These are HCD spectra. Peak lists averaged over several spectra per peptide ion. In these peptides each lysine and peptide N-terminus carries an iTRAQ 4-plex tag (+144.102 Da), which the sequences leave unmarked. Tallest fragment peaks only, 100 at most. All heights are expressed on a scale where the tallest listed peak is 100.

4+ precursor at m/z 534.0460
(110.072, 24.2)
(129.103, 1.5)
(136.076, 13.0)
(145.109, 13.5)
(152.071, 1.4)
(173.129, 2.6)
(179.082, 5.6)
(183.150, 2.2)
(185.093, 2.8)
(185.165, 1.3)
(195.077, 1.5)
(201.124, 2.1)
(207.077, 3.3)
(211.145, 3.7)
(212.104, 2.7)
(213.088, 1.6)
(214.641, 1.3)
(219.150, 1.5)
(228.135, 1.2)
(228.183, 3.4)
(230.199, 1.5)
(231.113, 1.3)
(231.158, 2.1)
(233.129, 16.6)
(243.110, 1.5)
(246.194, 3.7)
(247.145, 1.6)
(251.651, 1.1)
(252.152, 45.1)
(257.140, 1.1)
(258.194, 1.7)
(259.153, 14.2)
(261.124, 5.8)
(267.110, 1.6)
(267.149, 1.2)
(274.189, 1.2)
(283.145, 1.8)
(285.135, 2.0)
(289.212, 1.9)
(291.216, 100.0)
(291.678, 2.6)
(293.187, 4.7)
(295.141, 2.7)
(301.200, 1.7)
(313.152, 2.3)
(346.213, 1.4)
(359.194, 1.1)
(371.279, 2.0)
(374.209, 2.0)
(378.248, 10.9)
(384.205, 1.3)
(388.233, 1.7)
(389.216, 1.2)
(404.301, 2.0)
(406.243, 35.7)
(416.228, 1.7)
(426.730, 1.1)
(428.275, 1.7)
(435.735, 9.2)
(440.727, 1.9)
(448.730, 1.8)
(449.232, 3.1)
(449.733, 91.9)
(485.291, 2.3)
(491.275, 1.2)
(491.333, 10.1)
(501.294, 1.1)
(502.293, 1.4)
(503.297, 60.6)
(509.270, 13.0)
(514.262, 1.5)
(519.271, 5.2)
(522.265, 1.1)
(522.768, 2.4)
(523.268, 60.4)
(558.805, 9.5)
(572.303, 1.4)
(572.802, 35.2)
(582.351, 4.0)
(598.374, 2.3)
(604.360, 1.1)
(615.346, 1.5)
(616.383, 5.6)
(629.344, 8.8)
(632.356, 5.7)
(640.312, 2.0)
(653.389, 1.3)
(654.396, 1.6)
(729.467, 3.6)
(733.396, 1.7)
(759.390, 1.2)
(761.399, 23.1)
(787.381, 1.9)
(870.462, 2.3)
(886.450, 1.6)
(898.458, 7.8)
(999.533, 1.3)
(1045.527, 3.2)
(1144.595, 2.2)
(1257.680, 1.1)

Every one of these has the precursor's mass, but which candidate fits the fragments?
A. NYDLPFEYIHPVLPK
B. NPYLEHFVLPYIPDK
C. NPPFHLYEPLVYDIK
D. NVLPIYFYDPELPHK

B, peptide NPYLEHFVLPYIPDK.

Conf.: secure, 99%
Annotation: immonium H 110.072 | immonium Y 136.076 | whole tag 145.109 | int(LP-CO) 183.150 | int(PD-CO) 185.093 | int(LP) 211.145 | int(PD) 213.088 | int(FV-CO) 219.150 | a1 231.158 | int(PY-CO) 233.129 | int(FV) 247.145 | y3 2+ 252.152 | int(HF-CO) 257.140 | b1 259.153 | int(PY) 261.124 | int(EH) 267.110 | y1-NH3 274.189 | int(HF) 285.135 | y1 291.216 | int(PYL) 374.209 | int(HFV) 384.205 | y2-H2O 388.233 | y2-NH3 389.216 | y2 406.243 | b6-H2O 2+ 440.727 | b6 2+ 449.733 | y3-H2O 485.291 | a3 491.275 | y3 503.297 | b7-H2O 2+ 514.262 | b3 519.271 | b7 2+ 523.268 | b8 2+ 572.802 | y4-H2O 598.374 | a4 604.360 | y4 616.383 | b9 2+ 629.344 | b4 632.356 | int(PYLEH) 640.312 | a5 733.396 | b5 761.399 | int(PYLEHF) 787.381 | a6 870.462 | b6 898.458 | b7 1045.527 | b8 1144.595 | b9 1257.680